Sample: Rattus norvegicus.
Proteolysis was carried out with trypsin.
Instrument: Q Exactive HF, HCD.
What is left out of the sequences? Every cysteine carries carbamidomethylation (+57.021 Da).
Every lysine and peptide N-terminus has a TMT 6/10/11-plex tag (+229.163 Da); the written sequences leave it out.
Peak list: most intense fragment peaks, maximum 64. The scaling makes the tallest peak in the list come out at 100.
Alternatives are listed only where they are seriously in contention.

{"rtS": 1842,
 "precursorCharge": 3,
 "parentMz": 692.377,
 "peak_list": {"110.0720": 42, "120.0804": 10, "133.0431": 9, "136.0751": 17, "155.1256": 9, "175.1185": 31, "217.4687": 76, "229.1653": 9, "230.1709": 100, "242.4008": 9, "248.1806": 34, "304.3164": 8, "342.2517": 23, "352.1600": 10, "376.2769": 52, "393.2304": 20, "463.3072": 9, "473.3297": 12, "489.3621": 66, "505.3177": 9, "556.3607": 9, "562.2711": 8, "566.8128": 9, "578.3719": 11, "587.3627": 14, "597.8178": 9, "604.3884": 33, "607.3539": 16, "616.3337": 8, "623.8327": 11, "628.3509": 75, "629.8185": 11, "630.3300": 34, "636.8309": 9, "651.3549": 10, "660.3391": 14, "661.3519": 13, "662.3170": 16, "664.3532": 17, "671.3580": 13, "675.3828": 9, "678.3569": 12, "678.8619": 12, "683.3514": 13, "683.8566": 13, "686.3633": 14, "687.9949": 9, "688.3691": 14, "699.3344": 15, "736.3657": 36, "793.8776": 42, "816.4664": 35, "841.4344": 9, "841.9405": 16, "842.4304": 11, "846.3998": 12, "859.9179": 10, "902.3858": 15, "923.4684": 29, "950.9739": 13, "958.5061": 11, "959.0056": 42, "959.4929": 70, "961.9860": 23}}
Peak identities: C(cam) immonium (133.0431); Y immonium (136.0751); cleaved tag (230.1709); y1 (376.2769); b1 (393.2304); y2 (489.3621); y6-H2O(2+) (578.3719); y6(2+) (587.3627); y3 (604.3884); b6(2+) (630.3300); b7(2+) (678.8619); precursor-H2O(3+) (686.3633); b8(2+) (736.3657); b9(2+) (793.8776); y5 (816.4664); b10-H2O(2+) (841.4344); y10(2+) (841.9405); b5 (902.3858)
ID: YCGYEKPDDIK, 99%
Modifications: only the fixed ones | Molecular formula: C85[13C]12H150N17[15N]3O27S | Calculated monoisotopic mass: 2074.1014 Da | Intensity explained: 39% | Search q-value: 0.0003 | Observed mass: 2074.109 Da | Residues the ladder does not order: C2-E5